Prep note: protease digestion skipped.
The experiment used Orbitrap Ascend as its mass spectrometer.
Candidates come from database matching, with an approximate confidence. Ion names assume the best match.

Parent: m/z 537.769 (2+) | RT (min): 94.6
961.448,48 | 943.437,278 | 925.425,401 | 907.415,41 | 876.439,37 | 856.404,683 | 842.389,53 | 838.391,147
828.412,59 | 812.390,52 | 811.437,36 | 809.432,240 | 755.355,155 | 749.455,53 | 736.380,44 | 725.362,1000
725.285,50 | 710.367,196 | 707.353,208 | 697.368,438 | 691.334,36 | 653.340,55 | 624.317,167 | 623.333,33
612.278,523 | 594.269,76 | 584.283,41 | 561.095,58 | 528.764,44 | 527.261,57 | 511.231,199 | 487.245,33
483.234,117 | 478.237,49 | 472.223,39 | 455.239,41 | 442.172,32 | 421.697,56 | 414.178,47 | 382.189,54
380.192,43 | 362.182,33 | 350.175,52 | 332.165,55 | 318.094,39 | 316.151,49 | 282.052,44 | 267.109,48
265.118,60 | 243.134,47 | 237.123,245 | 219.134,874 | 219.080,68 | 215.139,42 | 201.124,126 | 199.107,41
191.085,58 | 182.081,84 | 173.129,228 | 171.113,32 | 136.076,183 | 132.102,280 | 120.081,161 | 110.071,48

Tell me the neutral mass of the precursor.
It comes to 1073.523 Da, via (m/z − 1.00728) × 2.

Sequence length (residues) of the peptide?
Peptide length = 9 residues.

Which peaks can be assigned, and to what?
| m/z | ion |
|---|---|
| 132.102 | y1 +L |
| 219.134 | y2 +S |
| 350.175 | y3 +M |
| 487.245 | y8++ |
| 199.107 | b2 +TP |
| 483.234 | b4 +FH |
| 612.278 | b5 +E |
| 725.362 | b6 +I |
| 856.404 | b7 +M |
| 943.437 | b8 +S |
| 472.223 | b8++ |
| 201.124 | y2-H2O |
| 332.165 | y3-H2O |
| 478.237 | y8-H2O++ |
| 594.269 | b5-H2O |
| 707.353 | b6-H2O |
| 838.391 | b7-H2O |
| 925.425 | b8-H2O |
| 171.113 | a2 |
| 455.239 | a4 |
| 584.283 | a5 |
| 697.368 | a6 |
| 828.412 | a7 |
| 528.764 | precursor-H2O++ |
| 191.085 | internal MS-CO |
| 215.139 | internal EI-CO |
| 219.080 | internal MS |
| 243.134 | internal EI |
| 267.109 | internal HE |
| 362.182 | internal HEI-H2O |
| 380.192 | internal HEI |
| 382.189 | internal PFH |
| 414.178 | internal FHE |
| 511.231 | internal PFHE |
| 527.261 | internal FHEI |
| 624.317 | internal PFHEI |
| 755.355 | internal PFHEIM |
| 110.071 | imm H |
| 120.081 | imm F |

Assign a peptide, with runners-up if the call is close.
- TPFHEIMSL: 0.99